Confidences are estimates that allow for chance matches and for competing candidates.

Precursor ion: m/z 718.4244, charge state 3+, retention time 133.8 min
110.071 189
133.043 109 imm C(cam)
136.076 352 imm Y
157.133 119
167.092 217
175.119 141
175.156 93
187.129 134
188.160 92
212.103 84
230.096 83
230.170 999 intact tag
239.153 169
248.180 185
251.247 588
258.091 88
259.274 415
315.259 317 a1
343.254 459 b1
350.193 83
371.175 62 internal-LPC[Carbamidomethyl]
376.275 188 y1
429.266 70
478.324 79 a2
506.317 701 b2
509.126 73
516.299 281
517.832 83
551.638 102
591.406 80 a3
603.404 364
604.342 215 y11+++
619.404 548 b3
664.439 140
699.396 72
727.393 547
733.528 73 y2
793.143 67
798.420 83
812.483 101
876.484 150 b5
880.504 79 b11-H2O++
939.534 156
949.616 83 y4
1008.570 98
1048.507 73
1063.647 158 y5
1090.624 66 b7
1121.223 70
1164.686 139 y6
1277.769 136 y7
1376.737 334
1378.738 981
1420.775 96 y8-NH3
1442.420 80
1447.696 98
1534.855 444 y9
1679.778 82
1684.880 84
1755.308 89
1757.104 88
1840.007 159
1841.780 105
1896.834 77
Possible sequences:
1) [TMT6plex]-LYLPC[Carbamidomethyl]LTNESK[TMT6plex]K[TMT6plex] | confident, 99%
Monoisotopic mass: 2152.2534 Da
Cleavages seen: 9 of 11
Source protein: C-type lectin domain-containing protein (MGAL_10B081964, A0A8B6GMF2)
Position in protein: 19-30
Species: Mytilus galloprovincialis
Observed mass: 2152.251 Da
Cleavage: one end was not made by the enzyme
Stretches of unproven order: P4-C5, E9-S10

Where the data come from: The sample material stems from Mytilus galloprovincialis. The sample: run type: fraction series; material: gills; mixed conditions: control, solvent control (acetone) and TDCPP 10 µg/L at 7 and 28 days; extract: high pH reversed-phase peptide fraction; fraction: fraction 8. Digestion of the proteins employed trypsin. Instrument used: LTQ Orbitrap Elite.